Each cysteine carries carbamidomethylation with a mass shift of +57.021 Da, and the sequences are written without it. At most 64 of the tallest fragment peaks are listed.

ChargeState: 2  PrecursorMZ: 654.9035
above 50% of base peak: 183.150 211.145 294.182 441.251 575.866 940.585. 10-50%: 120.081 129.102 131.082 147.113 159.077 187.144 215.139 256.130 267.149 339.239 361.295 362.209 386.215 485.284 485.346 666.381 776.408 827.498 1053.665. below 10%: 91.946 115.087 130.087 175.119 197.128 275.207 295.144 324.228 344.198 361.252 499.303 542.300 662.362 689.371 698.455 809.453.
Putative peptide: SAPIIENVPIKK - 0.99
From protein: Actobindin-B/C (abnB, Q55DU1); Protein positions: 27-38; Species: Dictyostelium discoideum; Precursor neutral mass: 1307.792 Da
Annotation: 940.585 is y8, 575.866 is y10²⁺, 485.346 is y4, 129.102 is y1-H2O, 147.113 is y1, 827.498 is y7, 131.082 is a2, 256.130 is b3, 159.077 is b2, 666.381 is int(PIIENV), 1053.665 is y9, 339.239 is int(PIK), 324.228 is int(PII), 130.087 is y1-NH3, 275.207 is y2, 698.455 is y6

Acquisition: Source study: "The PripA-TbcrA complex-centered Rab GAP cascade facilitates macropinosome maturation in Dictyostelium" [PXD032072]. Species of origin: Dictyostelium discoideum. Peptides were produced with trypsin as the protease. Data were collected with HCD fragmentation on Q Exactive.